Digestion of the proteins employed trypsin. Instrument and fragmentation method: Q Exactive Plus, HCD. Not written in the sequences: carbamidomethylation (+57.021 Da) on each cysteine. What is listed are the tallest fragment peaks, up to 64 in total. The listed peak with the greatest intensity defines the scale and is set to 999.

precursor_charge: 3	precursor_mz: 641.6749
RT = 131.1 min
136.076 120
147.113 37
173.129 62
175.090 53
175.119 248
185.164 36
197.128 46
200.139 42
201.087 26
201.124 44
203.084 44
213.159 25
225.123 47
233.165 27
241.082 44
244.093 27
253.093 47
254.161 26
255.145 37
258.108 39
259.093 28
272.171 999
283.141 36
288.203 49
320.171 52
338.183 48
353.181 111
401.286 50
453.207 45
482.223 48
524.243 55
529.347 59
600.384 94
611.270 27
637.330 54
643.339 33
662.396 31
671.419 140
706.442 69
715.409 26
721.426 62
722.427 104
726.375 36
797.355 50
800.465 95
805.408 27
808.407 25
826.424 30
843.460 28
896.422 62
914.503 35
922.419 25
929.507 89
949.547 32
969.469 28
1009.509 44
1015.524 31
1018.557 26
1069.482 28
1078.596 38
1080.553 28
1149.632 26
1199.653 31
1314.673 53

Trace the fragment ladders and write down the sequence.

Precursor: m/z 641.6749; charge: 3+; neutral mass: 1922.003 Da.

Take water plus a proton (19.018) as the start and read the y series from the C-terminus:
y1 175.119: +156.101 = R
y2 272.171: +97.052 = P
y ion 715.409: +443.238 = a gap, not read here
y ion 843.460: +128.051 = Q
y ion 914.503: +71.043 = A
Subtracting the last y ion from MH+: 1008.51 = a gap, not read here

b ions read from the N-terminal end; the starting point is a proton (1.007):
b2 201.124: +200.117 = a gap that fits L/I + S, or T + V (order open)
b3 338.183: +137.059 = H
b4 453.207: +115.024 = D
b5 524.243: +71.036 = A
b6 637.330: +113.087 = L/I
b7 797.355: +160.025 = C(+57.02)
b8 896.422: +99.067 = V
b9 1009.509: +113.087 = L/I
b10 1080.553: +71.044 = A

Together the steps give <200.117>HDALCVLAQ<443.238>PR, with each open stretch written as its mass. L stands for leucine or isoleucine, which have the same mass.

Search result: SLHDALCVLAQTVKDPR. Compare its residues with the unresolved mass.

200.117: SL, 200.116 by calculation
443.238: TVKD, 443.238 by calculation
Peptide mass: 1922.004 Da (calculated).

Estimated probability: 99%
Peak identities:
y2	272.171
y1	175.119
b8	896.422
a2	173.129
b5	524.243
b6	637.330
b3-18	320.171
b7	797.355
b3	338.183
int. HD	253.093
b4	453.207
b2	201.124
b9	1009.509
y2-17	255.145
int. VL-28	185.164
y8	914.503
b15^2	826.424
b10	1080.553
y7	843.460
y2-18	254.161
y6	715.409
int. VL	213.159